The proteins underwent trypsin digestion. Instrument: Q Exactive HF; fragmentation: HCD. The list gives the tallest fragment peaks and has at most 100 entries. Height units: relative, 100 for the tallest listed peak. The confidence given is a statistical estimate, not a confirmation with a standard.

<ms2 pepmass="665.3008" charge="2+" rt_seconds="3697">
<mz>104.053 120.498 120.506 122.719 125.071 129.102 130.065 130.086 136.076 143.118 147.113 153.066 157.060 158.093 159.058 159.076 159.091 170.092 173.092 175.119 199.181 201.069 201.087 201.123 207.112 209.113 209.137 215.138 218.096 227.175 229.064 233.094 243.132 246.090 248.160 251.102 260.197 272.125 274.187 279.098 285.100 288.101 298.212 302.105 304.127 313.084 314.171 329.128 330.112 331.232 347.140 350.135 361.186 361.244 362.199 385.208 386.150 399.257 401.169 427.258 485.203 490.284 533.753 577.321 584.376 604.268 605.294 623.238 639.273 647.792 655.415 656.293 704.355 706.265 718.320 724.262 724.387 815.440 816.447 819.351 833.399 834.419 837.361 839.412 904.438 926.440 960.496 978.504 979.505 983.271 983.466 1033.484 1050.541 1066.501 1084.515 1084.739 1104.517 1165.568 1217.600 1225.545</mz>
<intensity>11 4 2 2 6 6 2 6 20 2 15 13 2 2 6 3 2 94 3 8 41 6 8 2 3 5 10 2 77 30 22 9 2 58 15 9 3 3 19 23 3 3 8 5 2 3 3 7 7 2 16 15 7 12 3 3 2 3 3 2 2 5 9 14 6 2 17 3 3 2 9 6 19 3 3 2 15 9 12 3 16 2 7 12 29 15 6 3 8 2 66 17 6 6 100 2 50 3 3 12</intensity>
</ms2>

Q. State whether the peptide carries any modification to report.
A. None to report.

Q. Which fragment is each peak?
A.
147.113,y1
248.160,y2
361.244,y3
490.284,y4
577.321,y5
724.387,y6
839.412,y7
926.440,y8
983.466,y9
1084.515,y10
246.090,b2
347.140,b3
129.102,y1-H2O
130.086,y1-NH3
1066.501,y10-H2O
533.753,y10-H2O 2+
229.064,b2-NH3
329.128,b3-H2O
330.112,b3-NH3
386.150,b4-H2O
218.096,a2
656.293,precursor-H2O 2+
159.076,internal-TG
215.138,internal-IT
233.094,internal-MT
243.132,internal-EI
350.135,internal-SDF
104.053,immonium M

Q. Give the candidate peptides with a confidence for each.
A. NMTGSDFSEITK
Match confidence: 0.99
Another precursor seems to contribute: ILAEAEVSEDVR/2 at m/z 665.85, with y1 175.119, b2 227.175, y2 274.187, b3 298.212, b4 427.258, y6 704.355, y7 833.399, y8 904.438, y9 1033.484, y10 1104.517, y11 1217.600